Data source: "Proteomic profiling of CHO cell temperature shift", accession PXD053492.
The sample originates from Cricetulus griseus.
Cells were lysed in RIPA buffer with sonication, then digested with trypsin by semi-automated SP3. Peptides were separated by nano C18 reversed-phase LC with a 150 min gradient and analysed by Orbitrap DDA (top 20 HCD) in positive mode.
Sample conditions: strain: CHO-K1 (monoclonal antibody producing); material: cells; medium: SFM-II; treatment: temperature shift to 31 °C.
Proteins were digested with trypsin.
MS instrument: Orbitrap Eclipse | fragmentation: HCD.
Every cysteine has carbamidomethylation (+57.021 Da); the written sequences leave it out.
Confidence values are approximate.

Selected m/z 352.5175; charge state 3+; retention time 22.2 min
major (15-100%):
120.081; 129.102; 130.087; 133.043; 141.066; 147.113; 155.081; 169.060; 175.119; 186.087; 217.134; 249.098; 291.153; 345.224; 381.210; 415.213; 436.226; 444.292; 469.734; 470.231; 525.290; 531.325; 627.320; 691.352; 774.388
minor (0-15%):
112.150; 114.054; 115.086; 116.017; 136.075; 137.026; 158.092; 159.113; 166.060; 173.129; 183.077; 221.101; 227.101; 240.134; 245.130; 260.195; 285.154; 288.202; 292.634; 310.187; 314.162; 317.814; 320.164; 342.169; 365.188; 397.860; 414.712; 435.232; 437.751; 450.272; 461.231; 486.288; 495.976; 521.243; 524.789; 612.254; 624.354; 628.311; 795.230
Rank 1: VQHCSVGLR
Estimated confidence: 99%
Modified residues: only the fixed ones
Molecular formula: C43H74N16O13S
Share of listed intensity explained: 33%
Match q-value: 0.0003
Neutral mass: 1054.531 Da
Peak assignments: 345.224: y3 | 470.231: y8-17^2+ | 469.734: y8-18^2+ | 175.119: y1 | 691.352: y6 | 133.043: immonium C(cam) | 444.292: y4 | 531.325: y5 | 414.712: y7^2+ | 365.188: b3 | 288.202: y2 | 158.092: y1-17 | 612.254: b5